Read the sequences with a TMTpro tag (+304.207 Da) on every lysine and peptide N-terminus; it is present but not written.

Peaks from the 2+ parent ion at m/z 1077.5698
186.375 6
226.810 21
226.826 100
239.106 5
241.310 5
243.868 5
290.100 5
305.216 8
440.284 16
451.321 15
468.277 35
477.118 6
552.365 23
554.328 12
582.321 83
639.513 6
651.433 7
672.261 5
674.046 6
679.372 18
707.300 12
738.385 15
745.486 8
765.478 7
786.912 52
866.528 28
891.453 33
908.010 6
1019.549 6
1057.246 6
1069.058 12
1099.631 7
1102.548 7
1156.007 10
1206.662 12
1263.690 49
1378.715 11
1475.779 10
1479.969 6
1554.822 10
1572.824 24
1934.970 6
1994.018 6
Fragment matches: [(451.321, "y1"), (552.365, "y2"), (651.433, "y3"), (765.478, "y4"), (866.528, "y5"), (1206.662, "y9"), (1263.690, "y10"), (1378.715, "y11"), (1475.779, "y12"), (738.385, "y12++"), (1572.824, "y13"), (786.912, "y13++"), (468.277, "b1"), (582.321, "b2"), (679.372, "b3"), (891.453, "b5"), (1102.548, "b8"), (1554.822, "y13-H2O"), (440.284, "a1"), (554.328, "a2"), (1069.058, "precursor-NH3++"), (305.216, "cleaved tag")]
Assignment: YNPPN[+0.9840]GGPADTNVTK
Probability correct: 0.99
Alternatives: none
Elemental formula: C82[13C]14H150N20[15N]4O31
Precursor error: +0.0 ppm
Cleavages seen: 12 of 14
Observed mass: 2153.125 Da
Residues the ladder does not order: G7-P8, A9-D10

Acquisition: The peptides come from proteins digested with trypsin. MS instrument: Orbitrap Fusion Lumos.